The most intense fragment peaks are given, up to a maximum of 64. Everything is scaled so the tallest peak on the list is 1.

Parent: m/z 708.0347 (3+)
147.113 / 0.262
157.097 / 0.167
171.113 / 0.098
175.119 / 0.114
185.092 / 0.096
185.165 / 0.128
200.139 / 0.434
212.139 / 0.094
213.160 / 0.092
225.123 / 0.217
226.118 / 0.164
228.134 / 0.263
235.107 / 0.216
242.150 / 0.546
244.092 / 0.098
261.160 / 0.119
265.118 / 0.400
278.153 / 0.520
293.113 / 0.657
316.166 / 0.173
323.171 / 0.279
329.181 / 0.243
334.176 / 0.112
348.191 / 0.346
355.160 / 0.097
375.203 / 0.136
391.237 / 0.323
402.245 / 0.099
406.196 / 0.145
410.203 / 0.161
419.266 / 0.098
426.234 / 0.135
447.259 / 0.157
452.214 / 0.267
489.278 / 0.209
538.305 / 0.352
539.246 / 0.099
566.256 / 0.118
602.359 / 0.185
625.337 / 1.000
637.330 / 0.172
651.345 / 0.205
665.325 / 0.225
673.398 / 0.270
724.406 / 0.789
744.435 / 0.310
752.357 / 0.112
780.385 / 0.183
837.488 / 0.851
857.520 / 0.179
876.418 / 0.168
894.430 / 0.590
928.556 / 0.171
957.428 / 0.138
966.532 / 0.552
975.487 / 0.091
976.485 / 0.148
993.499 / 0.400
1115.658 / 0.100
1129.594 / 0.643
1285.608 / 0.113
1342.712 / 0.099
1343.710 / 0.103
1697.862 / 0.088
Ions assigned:
147.113,y1 +K
278.153,y2 +M
391.237,y3 +L
538.305,y4 +F
625.337,y5 +S
724.406,y6 +V
837.488,y7 +L
966.532,y8 +E
1129.594,y9 +Y
1342.712,y12 +GGV
242.150,b2 +LQ
329.181,b3 +S
426.234,b4 +P
651.345,b6 +PQ
780.385,b7 +E
894.430,b9 +GG
993.499,b10 +V
1285.608,b12 +YE
225.123,b2-NH3
876.418,b9-H2O
975.487,b10-H2O
157.097,int. GV
185.092,int. SP
185.165,int. LV-CO
213.160,int. LV
226.118,int. PQ
235.107,int. SF
244.092,int. EGG
261.160,int. FL
265.118,int. YE-CO
293.113,int. YE
316.166,int. VSF-H2O
323.171,int. PPQ
334.176,int. VSF
348.191,int. SFL
355.160,int. PQE
406.196,int. YEL
410.203,int. QSPP
447.259,int. LVSF
452.214,int. PPQE
566.256,int. PPQEGG
1343.710,y12 M+1
Assignment: LQSPPQEGGVYELVSFLMK - high, 99%
Formula: C97H152N22O29S
Precursor error: +0.3 ppm
Explained intensity: 77%
Protein: Nipsnap homolog 3A (NIPSNAP3B, A0A8P4KEW4)
Location: 143-161
Organism: Dicentrarchus labrax
Precursor neutral mass: 2121.082 Da

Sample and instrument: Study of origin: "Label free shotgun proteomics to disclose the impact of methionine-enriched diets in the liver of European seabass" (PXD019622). Taxon: Dicentrarchus labrax. Recorded for this sample: material: liver; time: 85 days of feeding. The peptides result from digestion with trypsin. The instrument used was Q Exactive.